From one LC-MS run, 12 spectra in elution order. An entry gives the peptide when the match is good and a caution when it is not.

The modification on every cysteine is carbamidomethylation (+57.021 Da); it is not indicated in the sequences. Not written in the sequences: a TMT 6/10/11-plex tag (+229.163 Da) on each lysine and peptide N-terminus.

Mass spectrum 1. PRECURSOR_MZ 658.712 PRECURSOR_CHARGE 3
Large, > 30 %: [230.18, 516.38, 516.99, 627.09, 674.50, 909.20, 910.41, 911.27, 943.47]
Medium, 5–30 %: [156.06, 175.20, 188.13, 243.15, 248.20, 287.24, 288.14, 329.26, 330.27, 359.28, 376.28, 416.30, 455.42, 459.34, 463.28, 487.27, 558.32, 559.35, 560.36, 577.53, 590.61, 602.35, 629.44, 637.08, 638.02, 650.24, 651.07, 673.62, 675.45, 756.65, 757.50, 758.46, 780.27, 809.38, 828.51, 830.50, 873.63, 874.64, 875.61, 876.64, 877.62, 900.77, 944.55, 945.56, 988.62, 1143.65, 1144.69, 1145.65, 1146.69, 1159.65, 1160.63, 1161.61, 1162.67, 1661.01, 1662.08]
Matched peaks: y1 (376.28); y2 (463.28); y4 (674.50); y5^2 (516.38); y8^2 (673.62); y11^2 (780.27); b1 (287.24); b2 (416.30); b3 (487.27); b4 (558.32); b5 (629.44); b6 (757.50); b7 (828.51); b8 (943.47); b9^2 (651.07); b11^2 (756.65); y1-17 (359.28); y3-17 (560.36); a3 (459.34); y4+i (675.45); b6+i (758.46); b8+i (944.55)
Assignment: GEAAAQADKPNSK - firm, 99%
Matched intensity: 37% | Neutral mass: 1973.114 Da

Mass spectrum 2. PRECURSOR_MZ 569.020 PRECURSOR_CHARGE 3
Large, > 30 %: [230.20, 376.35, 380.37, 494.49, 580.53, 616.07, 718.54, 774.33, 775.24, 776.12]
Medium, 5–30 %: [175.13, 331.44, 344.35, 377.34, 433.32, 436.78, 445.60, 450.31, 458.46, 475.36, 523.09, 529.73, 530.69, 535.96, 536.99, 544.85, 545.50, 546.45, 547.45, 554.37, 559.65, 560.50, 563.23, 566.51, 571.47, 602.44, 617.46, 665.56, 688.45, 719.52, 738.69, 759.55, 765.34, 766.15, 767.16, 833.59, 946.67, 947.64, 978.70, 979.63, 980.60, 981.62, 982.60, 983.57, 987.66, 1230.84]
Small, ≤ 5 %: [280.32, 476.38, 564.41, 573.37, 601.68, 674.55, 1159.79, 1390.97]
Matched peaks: y1 (376.35); y2 (475.36); y3 (546.45); y4 (617.46); y5 (718.54); y6 (833.59); y7 (946.67); b3 (759.55); b3^2 (380.37); b4^2 (436.78); b5 (987.66); b5^2 (494.49); b6^2 (544.85); b7 (1159.79); b7^2 (580.53); b8 (1230.84); b8^2 (616.07); b9^2 (665.56); y2-17 (458.46); b6-18^2 (535.96); b7-18^2 (571.47); prec-18^3 (563.23); y1+i (377.34); y2+i (476.38); y3+i (547.45); y5+i (719.52); y7+i (947.64)
Assignment: KGDLDTAAVK - firm, 99%
Matched intensity: 54% | Neutral mass: 1704.038 Da

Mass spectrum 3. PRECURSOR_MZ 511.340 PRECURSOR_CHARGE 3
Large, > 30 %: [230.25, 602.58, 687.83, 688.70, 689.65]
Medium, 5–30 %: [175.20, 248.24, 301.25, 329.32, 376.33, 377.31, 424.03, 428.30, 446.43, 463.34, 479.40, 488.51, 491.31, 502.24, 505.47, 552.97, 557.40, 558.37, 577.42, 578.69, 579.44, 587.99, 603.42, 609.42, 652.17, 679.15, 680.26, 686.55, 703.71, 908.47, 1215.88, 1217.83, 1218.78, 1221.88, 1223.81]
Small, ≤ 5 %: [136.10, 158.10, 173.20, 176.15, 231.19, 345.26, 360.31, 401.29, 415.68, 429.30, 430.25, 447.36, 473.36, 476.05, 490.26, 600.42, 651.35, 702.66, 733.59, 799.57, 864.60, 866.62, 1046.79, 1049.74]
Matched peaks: y1 (376.33); y2 (733.59); y3^2 (424.03); y4^2 (488.51); y5^2 (552.97); y6^2 (602.58); b1 (329.32); b2 (428.30); b3 (557.40); b4 (686.55); b5 (799.57); y4-18^2 (479.40); a1 (301.25); y1+i (377.31); b2+i (429.30)
Assignment: VVEELKK - fair, 65%; or VVEEIKK - speculative, 35%
Neutral mass: 1530.998 Da

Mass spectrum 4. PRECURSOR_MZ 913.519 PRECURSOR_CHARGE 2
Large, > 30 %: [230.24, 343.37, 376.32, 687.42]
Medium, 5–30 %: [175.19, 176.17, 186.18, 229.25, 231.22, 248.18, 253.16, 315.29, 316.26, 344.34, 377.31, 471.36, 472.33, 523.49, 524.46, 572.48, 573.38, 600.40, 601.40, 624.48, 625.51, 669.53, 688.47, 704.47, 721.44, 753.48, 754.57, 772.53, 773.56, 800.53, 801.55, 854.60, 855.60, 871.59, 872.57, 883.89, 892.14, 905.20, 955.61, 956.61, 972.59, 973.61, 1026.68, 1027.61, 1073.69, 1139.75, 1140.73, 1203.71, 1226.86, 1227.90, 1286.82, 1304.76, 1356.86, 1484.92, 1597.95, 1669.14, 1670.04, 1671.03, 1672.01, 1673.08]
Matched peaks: y1 (376.32); y2 (523.49); y3 (624.48); y4 (753.48); y5 (854.60); y6 (955.61); y7 (1026.68); y8 (1139.75); y9 (1226.86); b1 (343.37); b2 (471.36); b3 (600.40); b4 (687.42); b5 (800.53); b6 (871.59); b7 (972.59); b8 (1073.69); b4-18 (669.53); b10-17 (1286.82); a1 (315.29); a3 (572.48); a5 (772.53); y1+i (377.31); y2+i (524.46); b4+i (688.47)
Assignment: LQESLATTETFK - firm, 99%
Matched intensity: 43% | Neutral mass: 1825.023 Da

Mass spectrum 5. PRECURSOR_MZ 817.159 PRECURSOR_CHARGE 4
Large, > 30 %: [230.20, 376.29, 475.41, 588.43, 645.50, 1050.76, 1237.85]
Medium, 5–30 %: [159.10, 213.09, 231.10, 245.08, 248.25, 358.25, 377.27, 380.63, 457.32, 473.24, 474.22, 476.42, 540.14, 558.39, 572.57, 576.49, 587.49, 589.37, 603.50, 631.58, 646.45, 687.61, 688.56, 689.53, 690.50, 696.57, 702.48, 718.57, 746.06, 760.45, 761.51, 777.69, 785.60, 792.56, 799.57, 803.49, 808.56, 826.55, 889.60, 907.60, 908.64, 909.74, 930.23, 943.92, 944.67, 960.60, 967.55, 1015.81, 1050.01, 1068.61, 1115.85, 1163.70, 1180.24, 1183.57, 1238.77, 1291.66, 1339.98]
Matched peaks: y1 (376.29); y2 (475.41); y3 (588.43); y4 (645.50); y5 (792.56); y6 (907.60); y15^2 (944.67); b1 (358.25); b2 (457.32); b3 (558.39); b4 (689.53); b5 (760.45); b7 (960.60); b10 (1291.66); b16^2 (943.92); b18^2 (1050.01); b19^2 (1115.85); b21^2 (1237.85); b23^2 (1339.98); b6 or y6-18 (889.60); b20^2 or y20-18^2 (1180.24); y1+i (377.27); y2+i (476.42); y3+i (589.37); y4+i (646.45); b4+i (690.50); b5+i (761.51)
Assignment: QVTMAEASEDSPRPSAPDMEDFGLVK - firm, 99%
Matched intensity: 57% | Neutral mass: 3264.607 Da

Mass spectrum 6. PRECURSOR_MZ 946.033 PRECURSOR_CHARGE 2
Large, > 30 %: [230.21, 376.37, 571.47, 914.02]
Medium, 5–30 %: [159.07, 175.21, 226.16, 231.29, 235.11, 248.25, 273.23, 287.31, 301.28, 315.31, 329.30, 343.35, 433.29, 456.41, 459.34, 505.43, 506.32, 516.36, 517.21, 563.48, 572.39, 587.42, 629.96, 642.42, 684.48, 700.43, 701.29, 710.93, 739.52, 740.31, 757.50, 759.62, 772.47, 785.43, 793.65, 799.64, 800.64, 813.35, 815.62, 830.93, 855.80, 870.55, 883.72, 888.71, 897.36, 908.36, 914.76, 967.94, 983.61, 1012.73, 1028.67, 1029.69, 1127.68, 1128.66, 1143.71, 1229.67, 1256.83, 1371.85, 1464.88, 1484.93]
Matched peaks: y1 (376.37); y2 (433.29); b1 (343.35); b2 (456.41); b3 (571.47); b4 (684.48); b5 (799.64); b7 (1012.73); b8 (1127.68); a1 (315.31); b3+i (572.39); b5+i (800.64); b8+i (1128.66)
Assignment: ILDIDNVDLAM[Oxidation]GK - firm, 99%
Matched intensity: 28% | Neutral mass: 1890.051 Da

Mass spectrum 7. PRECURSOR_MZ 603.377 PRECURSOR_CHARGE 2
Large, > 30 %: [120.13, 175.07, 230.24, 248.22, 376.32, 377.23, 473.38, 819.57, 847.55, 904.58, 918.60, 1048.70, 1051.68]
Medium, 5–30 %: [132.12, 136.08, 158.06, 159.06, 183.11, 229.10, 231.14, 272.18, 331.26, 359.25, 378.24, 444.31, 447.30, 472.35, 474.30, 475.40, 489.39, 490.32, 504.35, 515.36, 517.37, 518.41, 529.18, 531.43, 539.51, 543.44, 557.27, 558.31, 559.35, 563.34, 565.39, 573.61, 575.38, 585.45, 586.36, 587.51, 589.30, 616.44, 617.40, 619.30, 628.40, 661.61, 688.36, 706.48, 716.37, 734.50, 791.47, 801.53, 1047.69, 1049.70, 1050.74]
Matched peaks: y1 (175.07); y6 (734.50); y7 (847.55); b1 (359.25); b2 (472.35); b3 (619.30); b4 (706.48); b5 (819.57); b6 (918.60); b4-18 (688.36); b5-18 (801.53); a1 (331.26); a2 (444.31); immonium F (120.13)
Assignment: EIFSLVLR - firm, 99%
Matched intensity: 27% | Neutral mass: 1204.739 Da

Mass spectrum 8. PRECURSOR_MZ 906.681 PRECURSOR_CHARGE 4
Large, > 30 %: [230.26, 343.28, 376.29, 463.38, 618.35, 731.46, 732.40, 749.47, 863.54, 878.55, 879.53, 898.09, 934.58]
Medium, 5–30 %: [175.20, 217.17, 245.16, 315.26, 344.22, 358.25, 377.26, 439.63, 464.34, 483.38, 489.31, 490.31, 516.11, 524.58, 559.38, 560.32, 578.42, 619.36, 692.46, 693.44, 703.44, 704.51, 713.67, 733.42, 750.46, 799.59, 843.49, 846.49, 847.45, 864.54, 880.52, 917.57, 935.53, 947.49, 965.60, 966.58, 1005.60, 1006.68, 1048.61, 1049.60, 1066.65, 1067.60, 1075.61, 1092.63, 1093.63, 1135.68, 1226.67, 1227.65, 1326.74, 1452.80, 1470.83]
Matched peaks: y1 (376.29); y2 (463.38); y3 (578.42); y4 (692.46); y5 (749.47); y6 (863.54); y7 (934.58); y8 (1005.60); y9 (1092.63); b3 (489.31); b4 (618.35); b5 (731.46); b6 (878.55); b8 (1066.65); b9 (1226.67); b13^2 (799.59); y1-18 (358.25); y6-17 (846.49); y7-17 (917.57); y9-17 (1075.61); b7-18 (947.49); b8-18 (1048.61); a5 (703.44); b7 or y17^2 (965.60); y2+i (464.34); b4+i (619.36); b5+i (732.40); y5+i (750.46); y6+i (864.54); b6+i (879.53); y7+i (935.53); y8+i (1006.68); b8-18+i (1049.60); b8+i (1067.60); y9+i (1093.63)
Assignment: GSDELFSTCVTNGPFIMSSNSASAANGNDSK - firm, 99%
Matched intensity: 67% | Neutral mass: 3622.695 Da

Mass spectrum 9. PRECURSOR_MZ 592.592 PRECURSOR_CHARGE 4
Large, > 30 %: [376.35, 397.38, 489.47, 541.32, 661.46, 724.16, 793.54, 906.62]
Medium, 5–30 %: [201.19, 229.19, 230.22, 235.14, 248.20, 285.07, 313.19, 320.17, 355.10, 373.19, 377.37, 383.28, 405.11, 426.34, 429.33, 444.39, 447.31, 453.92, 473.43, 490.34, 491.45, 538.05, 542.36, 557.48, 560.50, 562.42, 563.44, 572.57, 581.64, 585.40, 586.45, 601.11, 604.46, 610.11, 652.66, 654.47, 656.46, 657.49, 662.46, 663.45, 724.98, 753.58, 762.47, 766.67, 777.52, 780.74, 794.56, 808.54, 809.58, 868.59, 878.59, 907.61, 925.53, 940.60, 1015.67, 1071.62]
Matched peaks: y1 (376.35); y2 (489.47); y3 (604.46); y4 (661.46); y5 (808.54); b3 (429.33); b5 (585.40); b6 (656.46); b7 (793.54); b7^2 (397.38); b8 (906.62); b8^2 (453.92); b10^2 (538.05); b11^2 (581.64); b12^2 (610.11); b14^2 (724.16); b15^2 (780.74); y3-18 (586.45); b11-18^2 (572.57); b12-18^2 (601.11); a8 (878.59); y1+i (377.37); y2+i (490.34); y4+i (662.46); b7+i (794.56); y5+i (809.58); b8+i (907.61)
Assignment: AGAVGAHLPASGLDIFGDLK - firm, 99%
Matched intensity: 61% | Neutral mass: 2366.339 Da

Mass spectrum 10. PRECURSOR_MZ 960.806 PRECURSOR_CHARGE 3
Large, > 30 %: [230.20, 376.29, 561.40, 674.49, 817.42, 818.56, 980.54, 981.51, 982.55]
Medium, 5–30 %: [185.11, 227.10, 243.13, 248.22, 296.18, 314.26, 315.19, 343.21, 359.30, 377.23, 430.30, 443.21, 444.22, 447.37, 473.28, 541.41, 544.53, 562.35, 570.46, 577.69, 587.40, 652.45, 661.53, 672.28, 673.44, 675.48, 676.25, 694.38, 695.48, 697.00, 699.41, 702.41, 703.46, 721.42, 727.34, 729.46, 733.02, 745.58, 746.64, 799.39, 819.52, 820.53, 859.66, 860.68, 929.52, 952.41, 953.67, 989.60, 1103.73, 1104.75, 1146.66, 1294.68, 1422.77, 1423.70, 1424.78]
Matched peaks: y1 (376.29); y2 (447.37); y3 (561.40); y4 (674.49); y5 (745.58); y6 (859.66); y8 (1103.73); b3 (587.40); b4 (702.41); b5 (817.42); b6 (980.54); b10 (1422.77); y1-17 (359.30); b5-18 (799.39); b8-18 (1146.66); y1+i (377.23); y3+i (562.35); b6+i (981.51); y8+i (1104.75); b10+i (1423.70)
Assignment: VEEDDYPSEELLEDENAINAK - firm, 99%
Matched intensity: 47% | Neutral mass: 2879.396 Da

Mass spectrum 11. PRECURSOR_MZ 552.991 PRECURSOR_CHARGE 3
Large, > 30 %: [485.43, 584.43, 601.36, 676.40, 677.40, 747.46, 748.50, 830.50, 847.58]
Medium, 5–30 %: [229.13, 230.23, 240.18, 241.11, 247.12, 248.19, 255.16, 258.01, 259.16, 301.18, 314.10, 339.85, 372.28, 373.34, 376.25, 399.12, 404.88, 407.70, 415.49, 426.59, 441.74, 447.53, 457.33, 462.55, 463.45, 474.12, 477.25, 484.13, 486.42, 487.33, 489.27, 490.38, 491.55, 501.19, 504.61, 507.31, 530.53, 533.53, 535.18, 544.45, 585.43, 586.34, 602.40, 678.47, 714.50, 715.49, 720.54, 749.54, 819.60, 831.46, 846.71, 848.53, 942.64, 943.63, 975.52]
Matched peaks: y3 (373.34); y4 (486.42); y5 (601.36); y6 (714.50); y8 (942.64); b2 (372.28); b3 (485.43); b4 (584.43); b6 (830.50); b7 (943.63); b4+i (585.43); y5+i (602.40); b6+i (831.46)
Assignment: AALVMDLIDLTPR - firm, 99%
Matched intensity: 28% | Neutral mass: 1655.951 Da

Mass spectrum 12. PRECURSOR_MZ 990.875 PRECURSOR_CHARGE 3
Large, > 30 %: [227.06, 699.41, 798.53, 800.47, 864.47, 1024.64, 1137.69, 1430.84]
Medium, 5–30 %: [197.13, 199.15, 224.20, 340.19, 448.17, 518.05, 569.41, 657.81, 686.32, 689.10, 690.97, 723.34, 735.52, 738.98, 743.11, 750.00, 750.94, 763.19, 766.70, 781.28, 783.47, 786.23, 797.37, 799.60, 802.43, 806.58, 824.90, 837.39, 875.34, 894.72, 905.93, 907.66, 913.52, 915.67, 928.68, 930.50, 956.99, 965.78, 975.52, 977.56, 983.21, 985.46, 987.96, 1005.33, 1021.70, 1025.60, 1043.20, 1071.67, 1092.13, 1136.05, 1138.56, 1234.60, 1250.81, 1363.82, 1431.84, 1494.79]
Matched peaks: y7 (864.47); y8 (977.56); y13 (1494.79); b6 (798.53); b8 (1024.64); b9 (1137.69); b10 (1250.81); b11 (1363.82); b14^2 (837.39); b5 or y12^2 (699.41); b12^2 or y13-18^2 (738.98); b6+i (799.60); b8+i (1025.60); b9+i (1138.56)
Assignment: SLGPDVPELIILPVYSALPSEM[Oxidation]QTR - good, 90%
Matched intensity: 38% | Neutral mass: 2969.603 Da

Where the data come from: The sample analysed here came from Homo sapiens. Enzyme used for proteolysis: trypsin. Acquired on Orbitrap Fusion with HCD. The fragment scans are low resolution (about ±0.5 m/z).